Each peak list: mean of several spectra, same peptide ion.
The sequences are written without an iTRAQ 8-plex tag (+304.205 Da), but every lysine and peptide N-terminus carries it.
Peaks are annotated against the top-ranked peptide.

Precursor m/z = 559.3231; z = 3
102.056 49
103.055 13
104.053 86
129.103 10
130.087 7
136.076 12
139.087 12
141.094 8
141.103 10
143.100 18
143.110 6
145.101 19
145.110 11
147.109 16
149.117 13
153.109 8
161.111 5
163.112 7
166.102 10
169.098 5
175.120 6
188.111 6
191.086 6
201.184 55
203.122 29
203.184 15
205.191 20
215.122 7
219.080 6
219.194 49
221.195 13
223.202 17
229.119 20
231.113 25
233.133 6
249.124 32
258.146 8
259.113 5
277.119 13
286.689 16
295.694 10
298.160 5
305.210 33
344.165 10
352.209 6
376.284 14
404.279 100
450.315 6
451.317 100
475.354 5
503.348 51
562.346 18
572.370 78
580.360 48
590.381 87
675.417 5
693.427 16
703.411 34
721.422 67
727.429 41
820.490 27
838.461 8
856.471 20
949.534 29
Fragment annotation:
ion	m/z
imm E	102.056
imm M	104.053
internal SM-CO	191.086
internal MV-CO	203.122
internal SM	219.080
internal VE	229.119
internal MV	231.113
internal EF-CO	249.124
internal EF	277.119
tag ion	305.210
a(1)+	376.284
b(1)+	404.279
y(1)+	451.317
a(2)+	475.354
b(2)+	503.348
y(2)-H2O+	562.346
b(3)-H2O+	572.370
y(2)+	580.360
b(3)+	590.381
a(4)+	693.427
b(4)-H2O+	703.411
b(4)+	721.422
y(3)+	727.429
b(5)+	820.490
y(4)-H2O+	838.461
y(4)+	856.471
b(6)+	949.534
Sequences that fit: {"VVSMVEFEK": "99%"}
Modified residues: only the fixed ones; Monoisotopic mass: 1674.9476 Da; Intensity explained: 70%; From protein: ATP-dependent zinc metalloprotease FtsH (ftsH, P0AAI3); Species: Escherichia coli

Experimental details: Origin (species): Escherichia coli. How were the ions fragmented? By HCD.